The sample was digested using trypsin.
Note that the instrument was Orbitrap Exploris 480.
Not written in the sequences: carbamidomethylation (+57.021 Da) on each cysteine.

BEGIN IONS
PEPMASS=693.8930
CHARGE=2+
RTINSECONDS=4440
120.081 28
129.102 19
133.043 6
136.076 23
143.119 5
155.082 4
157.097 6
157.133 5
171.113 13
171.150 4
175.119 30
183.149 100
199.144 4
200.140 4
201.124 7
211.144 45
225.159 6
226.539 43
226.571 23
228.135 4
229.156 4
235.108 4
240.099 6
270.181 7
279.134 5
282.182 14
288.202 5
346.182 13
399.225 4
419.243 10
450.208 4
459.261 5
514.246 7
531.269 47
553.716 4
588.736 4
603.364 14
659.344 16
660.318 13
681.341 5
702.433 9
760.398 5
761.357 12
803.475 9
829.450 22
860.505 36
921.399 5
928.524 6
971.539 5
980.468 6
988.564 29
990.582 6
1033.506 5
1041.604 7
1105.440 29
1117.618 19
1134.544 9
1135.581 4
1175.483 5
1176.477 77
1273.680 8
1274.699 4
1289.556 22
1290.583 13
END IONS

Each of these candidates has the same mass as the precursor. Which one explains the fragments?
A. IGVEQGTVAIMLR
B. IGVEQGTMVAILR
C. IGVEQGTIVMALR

Candidate A. Matched ions (b and y): 13 for A, 11 for B and 11 for C.

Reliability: 99%
Identified fragments:
a2: 143.119
b2: 171.113
y1: 175.119
b3: 270.181
y2: 288.202
b4: 399.225
y3: 419.243
y5: 603.364
y6: 702.433
y7: 803.475
y8: 860.505
y9-NH3: 971.539
y9: 988.564
y10: 1117.618
y12: 1273.680
Probable co-eluting peptide: VVM(+15.99)LVGIPGTSAAR (2+), giving b2 199.144, b3 346.182, b4 459.261, y7 659.344, y9 829.450, y10 928.524, y11 1041.604